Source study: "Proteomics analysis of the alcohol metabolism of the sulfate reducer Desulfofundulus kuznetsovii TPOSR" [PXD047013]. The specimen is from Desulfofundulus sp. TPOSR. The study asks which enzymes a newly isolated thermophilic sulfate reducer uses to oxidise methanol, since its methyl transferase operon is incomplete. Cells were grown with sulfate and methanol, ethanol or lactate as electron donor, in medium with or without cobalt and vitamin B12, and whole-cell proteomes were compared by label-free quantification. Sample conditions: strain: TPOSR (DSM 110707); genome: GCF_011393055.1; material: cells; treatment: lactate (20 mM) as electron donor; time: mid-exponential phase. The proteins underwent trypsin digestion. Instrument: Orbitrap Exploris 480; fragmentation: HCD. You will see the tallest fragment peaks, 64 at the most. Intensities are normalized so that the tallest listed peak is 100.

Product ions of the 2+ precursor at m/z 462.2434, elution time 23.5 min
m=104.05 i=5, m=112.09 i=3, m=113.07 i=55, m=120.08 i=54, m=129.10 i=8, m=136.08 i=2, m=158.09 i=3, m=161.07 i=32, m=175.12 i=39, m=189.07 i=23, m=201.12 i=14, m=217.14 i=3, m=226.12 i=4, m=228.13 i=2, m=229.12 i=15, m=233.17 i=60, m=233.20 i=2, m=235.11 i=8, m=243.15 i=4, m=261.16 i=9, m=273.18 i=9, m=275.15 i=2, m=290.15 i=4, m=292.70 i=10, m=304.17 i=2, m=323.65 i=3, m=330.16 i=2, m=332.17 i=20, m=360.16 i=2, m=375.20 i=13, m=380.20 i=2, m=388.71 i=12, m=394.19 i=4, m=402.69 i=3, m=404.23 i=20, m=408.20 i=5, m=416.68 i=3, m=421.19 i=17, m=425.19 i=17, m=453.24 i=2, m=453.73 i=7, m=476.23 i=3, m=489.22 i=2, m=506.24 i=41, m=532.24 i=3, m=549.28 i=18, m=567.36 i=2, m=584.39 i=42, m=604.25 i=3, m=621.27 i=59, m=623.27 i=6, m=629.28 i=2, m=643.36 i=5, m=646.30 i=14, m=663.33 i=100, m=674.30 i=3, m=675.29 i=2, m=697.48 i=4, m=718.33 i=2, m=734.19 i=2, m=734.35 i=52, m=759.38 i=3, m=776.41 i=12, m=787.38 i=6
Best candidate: FINKMDR (high)
Chemical formula: C40H66N12O11S
Calculated mass: 922.4695 Da
Mass error: +3.0 ppm
Bond coverage: 6 of 6
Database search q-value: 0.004
Peptide ends: one end was not made by the enzyme
Stretches of unproven order: none
Matched peaks: 104.05: immonium M, 112.09: immonium R-NH3, 120.08: immonium F, 158.09: y1-NH3, 175.12: y1, 228.13: int(IN), 233.17: a2, 243.15: b2-H2O, 261.16: b2, 275.15: y4++, 290.15: y2, 323.65: y5-NH3++, 332.17: y5++, 375.20: b3, 380.20: y6-NH3++, 388.71: y6++, 421.19: y3, 453.24: parent-H2O++, 453.73: parent-NH3++, 549.28: y4, 646.30: y5-NH3, 663.33: y5, 759.38: y6-NH3, 776.41: y6